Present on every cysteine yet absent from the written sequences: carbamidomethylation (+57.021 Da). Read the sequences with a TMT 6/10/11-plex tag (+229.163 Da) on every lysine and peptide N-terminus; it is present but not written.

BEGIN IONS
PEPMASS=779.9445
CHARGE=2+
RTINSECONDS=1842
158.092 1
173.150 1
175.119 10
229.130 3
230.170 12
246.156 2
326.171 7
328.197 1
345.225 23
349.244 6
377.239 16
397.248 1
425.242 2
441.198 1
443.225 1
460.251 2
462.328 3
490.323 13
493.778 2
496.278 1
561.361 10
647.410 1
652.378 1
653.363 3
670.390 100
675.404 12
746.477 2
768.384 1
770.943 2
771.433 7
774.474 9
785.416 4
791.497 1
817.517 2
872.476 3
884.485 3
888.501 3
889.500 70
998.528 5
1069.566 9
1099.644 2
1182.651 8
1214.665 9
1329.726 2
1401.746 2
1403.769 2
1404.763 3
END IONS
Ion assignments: {"y6": 670.390, "b6": 889.500, "y3": 345.225, "b1": 377.239, "b2": 490.323, "b4": 675.404, "cleaved tag": 230.170, "b3": 561.361, "y1": 175.119, "b5": 774.474, "b9": 1214.665, "y10": 1069.566, "y11": 1182.651, "parent-NH3++": 771.433, "internal DPI": 326.171, "a1": 349.244, "y9": 998.528, "y7": 785.416, "y6-NH3": 653.363, "a2": 462.328, "y2-NH3": 229.130, "b6-NH3": 872.476, "y8": 884.485, "a5": 746.477, "y2": 246.156, "parent-H2O++": 770.943, "internal VDPI": 425.242, "b8": 1099.644, "y4": 460.251, "y4-NH3": 443.225, "internal DPID": 441.198, "y6-H2O": 652.378, "internal PIDVA": 496.278, "y1-NH3": 158.092, "a4": 647.410, "y7-NH3": 768.384, "y3-NH3": 328.197}
Top candidate: FLANVDPIDVAR
Confidence: 99%
Calculated mass: 1557.8718 Da; Bond coverage: 10 of 11; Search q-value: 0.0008; From protein: Glucose-6-phosphate isomerase (CHLRE_03g175400v5, A8IE23); Taxon: Chlamydomonas reinhardtii; Observed mass: 1557.874 Da; Order taken from the database: P7-I8

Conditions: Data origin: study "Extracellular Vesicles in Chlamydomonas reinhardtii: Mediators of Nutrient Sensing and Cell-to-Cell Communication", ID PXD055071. Sample species: Chlamydomonas reinhardtii. Conditions of this sample: material: extracellular vesicles from culture medium. Digestion: trypsin. Recorded with HCD fragmentation (instrument: Orbitrap Fusion).